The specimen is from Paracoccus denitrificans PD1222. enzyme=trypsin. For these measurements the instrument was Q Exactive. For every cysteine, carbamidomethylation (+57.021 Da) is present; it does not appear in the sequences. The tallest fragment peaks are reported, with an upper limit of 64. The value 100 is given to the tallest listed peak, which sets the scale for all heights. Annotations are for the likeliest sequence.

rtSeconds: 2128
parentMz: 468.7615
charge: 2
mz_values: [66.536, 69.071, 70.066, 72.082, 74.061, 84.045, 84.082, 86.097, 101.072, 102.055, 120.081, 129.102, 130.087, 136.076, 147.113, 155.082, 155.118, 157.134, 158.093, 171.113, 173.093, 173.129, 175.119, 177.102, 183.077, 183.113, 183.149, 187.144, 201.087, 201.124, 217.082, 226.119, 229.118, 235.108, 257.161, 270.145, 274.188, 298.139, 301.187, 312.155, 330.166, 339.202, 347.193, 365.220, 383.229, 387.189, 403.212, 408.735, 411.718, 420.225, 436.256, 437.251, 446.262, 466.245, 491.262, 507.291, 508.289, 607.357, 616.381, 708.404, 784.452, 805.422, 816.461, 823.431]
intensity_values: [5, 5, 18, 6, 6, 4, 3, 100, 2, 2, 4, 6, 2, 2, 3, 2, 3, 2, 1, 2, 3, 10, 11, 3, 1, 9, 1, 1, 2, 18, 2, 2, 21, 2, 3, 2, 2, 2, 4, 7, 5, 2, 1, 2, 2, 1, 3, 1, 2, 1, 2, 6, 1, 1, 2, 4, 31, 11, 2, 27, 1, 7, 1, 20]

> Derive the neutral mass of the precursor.
That works out to 935.508 Da: (m/z − 1.00728) × 2.

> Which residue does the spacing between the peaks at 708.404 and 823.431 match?
Measured gap 115.027 versus residue mass 115.027: a match to aspartate (D).

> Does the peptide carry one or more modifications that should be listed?
No, there is none to report.

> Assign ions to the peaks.
86.097 immonium L/I, 508.289 y4+, 708.404 y6+, 229.118 b2+, 823.431 y7+, 201.124 a2+, 607.357 y5+, 175.119 y1+, 805.422 y7-H2O+, 312.155 b3-H2O+, 437.251 y3+, 74.061 immonium T, 72.082 immonium V, 330.166 b3+, 257.161 y2-NH3+, 403.212 y7-H2O++, 274.188 y2+, 217.082 internal DT, 136.076 immonium Y, 171.113 internal VA, 235.108 internal AY, 491.262 y4-NH3+, 158.093 y1-NH3+, 420.225 y3-NH3+, 387.189 internal DTVA

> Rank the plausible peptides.
IDTVAYVR
Assignment confidence: 99%

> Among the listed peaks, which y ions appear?
y1, y2, y3, y4, y5, y6 and y7.

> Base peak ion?
The signal at m/z 86.097 corresponds to immonium L/I, namely the immonium ion of leucine or isoleucine.